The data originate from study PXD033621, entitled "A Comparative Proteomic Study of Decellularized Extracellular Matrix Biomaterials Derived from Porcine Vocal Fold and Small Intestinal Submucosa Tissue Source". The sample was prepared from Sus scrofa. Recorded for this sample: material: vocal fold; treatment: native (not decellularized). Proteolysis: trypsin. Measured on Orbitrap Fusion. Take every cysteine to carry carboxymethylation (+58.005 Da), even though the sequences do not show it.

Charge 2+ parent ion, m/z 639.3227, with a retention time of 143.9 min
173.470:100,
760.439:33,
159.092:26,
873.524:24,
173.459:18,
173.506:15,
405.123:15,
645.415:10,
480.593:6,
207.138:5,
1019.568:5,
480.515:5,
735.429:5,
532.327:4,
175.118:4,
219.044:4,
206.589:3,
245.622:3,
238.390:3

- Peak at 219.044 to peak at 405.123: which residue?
  For a gap of 186.079, the match is tryptophan (W), with residue mass 186.079.

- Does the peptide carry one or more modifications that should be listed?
  No modifications to list.

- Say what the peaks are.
  175.118 (y1 +R); 532.327 (y4 +MIL); 645.415 (y5 +L); 760.439 (y6 +D); 873.524 (y7 +L); 219.044 (b2 +CG); 405.123 (b3 +W); 159.092 (imm(W))

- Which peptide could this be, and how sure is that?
    CGWLDLMILR - 99%

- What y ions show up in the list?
  y1, y4, y5, y6 and y7.

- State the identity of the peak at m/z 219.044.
  The signal at m/z 219.044 corresponds to b2, namely the first 2 residues (CG), charge 1+.

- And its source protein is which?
  Adenylosuccinate synthetase isozyme 1 (ADSS1, A4Z6H0), residues 339 to 348 (other genes whose proteins hold it: 5).